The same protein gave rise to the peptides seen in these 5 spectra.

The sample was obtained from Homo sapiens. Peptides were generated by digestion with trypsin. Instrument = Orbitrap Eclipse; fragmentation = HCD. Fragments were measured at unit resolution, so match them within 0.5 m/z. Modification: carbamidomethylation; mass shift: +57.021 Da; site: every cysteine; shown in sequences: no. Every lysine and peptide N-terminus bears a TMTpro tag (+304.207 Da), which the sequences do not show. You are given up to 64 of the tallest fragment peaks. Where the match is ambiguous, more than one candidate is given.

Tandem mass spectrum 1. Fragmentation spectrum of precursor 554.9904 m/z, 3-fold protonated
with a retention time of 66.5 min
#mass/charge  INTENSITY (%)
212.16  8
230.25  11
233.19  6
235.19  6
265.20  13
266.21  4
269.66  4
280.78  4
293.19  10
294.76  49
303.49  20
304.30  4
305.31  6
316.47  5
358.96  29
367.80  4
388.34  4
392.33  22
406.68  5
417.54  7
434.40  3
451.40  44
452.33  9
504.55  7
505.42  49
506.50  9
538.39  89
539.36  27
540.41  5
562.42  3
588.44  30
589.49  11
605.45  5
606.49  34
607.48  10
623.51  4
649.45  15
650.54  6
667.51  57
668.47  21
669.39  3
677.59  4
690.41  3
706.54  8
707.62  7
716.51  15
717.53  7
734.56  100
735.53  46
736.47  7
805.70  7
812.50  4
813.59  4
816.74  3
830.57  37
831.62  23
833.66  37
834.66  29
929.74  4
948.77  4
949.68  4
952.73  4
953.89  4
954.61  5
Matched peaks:
m/z 734.56: b(4)
m/z 538.39: y(2)
m/z 667.51: y(3)
m/z 505.42: b(2)
m/z 735.53: b(4) isotope
m/z 451.40: y(1)
m/z 833.66: b(5)
m/z 830.57: y(4)
m/z 606.49: b(3)
m/z 588.44: b(3)-18
m/z 358.96: b(4)-18^2+
m/z 539.36: y(2) isotope
m/z 831.62: y(4) isotope
m/z 392.33: b(1)
m/z 668.47: y(3) isotope
m/z 649.45: y(3)-18
m/z 716.51: b(4)-18
m/z 589.49: b(3)-18 isotope
m/z 607.48: b(3) isotope
m/z 506.50: b(2) isotope
m/z 452.33: y(1) isotope
m/z 417.54: b(5)^2+
m/z 812.50: y(4)-18
m/z 367.80: b(4)^2+
m/z 929.74: y(5)
m/z 434.40: y(1)-17
Suggested sequence: SLTQVYESK
Certainty: 99%

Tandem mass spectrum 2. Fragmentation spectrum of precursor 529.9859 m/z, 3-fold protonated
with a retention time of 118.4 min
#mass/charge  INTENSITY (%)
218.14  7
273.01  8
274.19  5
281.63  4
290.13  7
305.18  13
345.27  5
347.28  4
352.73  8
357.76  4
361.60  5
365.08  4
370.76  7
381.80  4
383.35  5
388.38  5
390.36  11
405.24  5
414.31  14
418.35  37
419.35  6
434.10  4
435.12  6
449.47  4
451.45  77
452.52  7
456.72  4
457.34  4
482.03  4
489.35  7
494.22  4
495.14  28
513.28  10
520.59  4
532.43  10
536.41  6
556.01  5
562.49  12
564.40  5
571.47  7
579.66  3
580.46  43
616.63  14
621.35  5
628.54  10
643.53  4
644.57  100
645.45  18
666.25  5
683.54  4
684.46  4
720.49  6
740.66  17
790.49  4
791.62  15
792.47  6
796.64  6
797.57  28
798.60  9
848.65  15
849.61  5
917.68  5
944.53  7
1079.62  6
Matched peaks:
m/z 644.57: b(3)
m/z 451.45: y(1)
m/z 580.46: y(2)
m/z 418.35: b(1)
m/z 797.57: y(4)
m/z 645.45: b(3) isotope
m/z 740.66: y(3)
m/z 791.62: b(4)
m/z 848.65: b(5)
m/z 616.63: a(3)
m/z 562.49: y(2)-18
m/z 390.36: a(1)
m/z 798.60: y(4) isotope
m/z 370.76: y(3)^2+
m/z 452.52: y(1) isotope
m/z 944.53: y(5)
m/z 419.35: b(1) isotope
m/z 792.47: b(4) isotope
m/z 849.61: b(5) isotope
Suggested sequence: ILLFGCEK
Certainty: 98%

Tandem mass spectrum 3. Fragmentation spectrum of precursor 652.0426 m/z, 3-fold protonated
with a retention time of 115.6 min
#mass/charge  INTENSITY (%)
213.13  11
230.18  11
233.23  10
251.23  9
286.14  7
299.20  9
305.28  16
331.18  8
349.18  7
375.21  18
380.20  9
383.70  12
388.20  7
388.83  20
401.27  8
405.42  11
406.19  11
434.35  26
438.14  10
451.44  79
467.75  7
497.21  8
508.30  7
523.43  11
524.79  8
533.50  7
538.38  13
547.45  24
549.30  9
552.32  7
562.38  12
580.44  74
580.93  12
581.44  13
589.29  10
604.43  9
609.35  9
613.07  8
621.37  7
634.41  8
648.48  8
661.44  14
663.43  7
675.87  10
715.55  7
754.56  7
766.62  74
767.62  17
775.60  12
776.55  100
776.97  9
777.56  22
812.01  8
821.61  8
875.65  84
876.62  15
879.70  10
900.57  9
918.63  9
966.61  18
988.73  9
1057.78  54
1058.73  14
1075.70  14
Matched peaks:
m/z 776.55: b(4)
m/z 875.65: b(5)
m/z 451.44: y(1)
m/z 766.62: y(3)
m/z 580.44: y(2)
m/z 434.35: b(1)
m/z 547.45: b(2)
m/z 966.61: y(5)
m/z 767.62: y(3) isotope
m/z 876.62: b(5) isotope
m/z 1075.70: b(7)
m/z 661.44: b(3)
m/z 538.38: b(7)^2+
m/z 879.70: y(4)
m/z 988.73: b(6)
Suggested sequence: ELNDVISIWEK
Certainty: 99%

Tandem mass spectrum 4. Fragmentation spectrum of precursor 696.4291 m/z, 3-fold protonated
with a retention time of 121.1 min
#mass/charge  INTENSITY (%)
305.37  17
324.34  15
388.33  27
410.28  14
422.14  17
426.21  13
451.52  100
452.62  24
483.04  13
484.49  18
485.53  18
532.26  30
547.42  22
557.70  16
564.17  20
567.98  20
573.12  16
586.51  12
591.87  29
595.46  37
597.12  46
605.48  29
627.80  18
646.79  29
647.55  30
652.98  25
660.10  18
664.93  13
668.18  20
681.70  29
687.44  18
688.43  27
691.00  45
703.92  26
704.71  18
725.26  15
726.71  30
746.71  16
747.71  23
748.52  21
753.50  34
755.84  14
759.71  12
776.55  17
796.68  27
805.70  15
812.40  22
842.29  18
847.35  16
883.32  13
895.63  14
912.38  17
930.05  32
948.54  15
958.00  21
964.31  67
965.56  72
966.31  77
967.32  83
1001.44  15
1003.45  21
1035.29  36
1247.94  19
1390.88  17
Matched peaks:
m/z 451.52: y(1)
m/z 597.12: b(5)^2+
m/z 753.50: b(8)^2+
m/z 646.79: b(6)^2+
m/z 681.70: y(3)
m/z 796.68: y(4)
m/z 452.62: y(1) isotope
m/z 895.63: y(5)
m/z 483.04: b(3)^2+
Suggested sequence: VKQEVVDVMK
Certainty: 99%

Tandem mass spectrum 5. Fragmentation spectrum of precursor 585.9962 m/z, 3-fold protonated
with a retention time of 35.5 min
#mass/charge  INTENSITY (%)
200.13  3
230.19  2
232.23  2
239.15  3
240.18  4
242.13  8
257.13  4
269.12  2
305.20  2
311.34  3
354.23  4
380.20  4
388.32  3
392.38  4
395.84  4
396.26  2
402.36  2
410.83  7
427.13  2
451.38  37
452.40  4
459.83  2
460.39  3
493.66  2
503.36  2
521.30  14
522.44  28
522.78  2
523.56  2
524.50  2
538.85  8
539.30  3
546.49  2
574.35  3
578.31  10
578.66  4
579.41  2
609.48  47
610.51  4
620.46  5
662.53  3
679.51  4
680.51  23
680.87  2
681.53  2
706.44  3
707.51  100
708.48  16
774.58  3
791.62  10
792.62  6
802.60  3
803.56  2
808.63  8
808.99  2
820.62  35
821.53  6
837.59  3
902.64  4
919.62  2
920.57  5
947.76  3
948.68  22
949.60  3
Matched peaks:
m/z 707.51: b(4)
m/z 609.48: y(3)
m/z 451.38: y(1)
m/z 820.62: b(5)
m/z 522.44: y(2)
m/z 680.51: y(4)
m/z 948.68: b(6)
m/z 708.48: b(4) isotope
m/z 521.30: b(2)
m/z 791.62: y(5)-17
m/z 578.31: b(3)
m/z 808.63: y(5)
m/z 538.85: b(7)^2+
m/z 792.62: y(5)-17 isotope
m/z 821.53: b(5) isotope
m/z 610.51: y(3) isotope
m/z 392.38: b(1)
m/z 452.40: y(1) isotope
m/z 949.60: b(6) isotope
m/z 662.53: y(4)-18
m/z 503.36: b(2)-18
Suggested sequence: SEGELQQASAK
Certainty: 99%

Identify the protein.
Golgin subfamily A member 4 (GOLGA4, Q13439).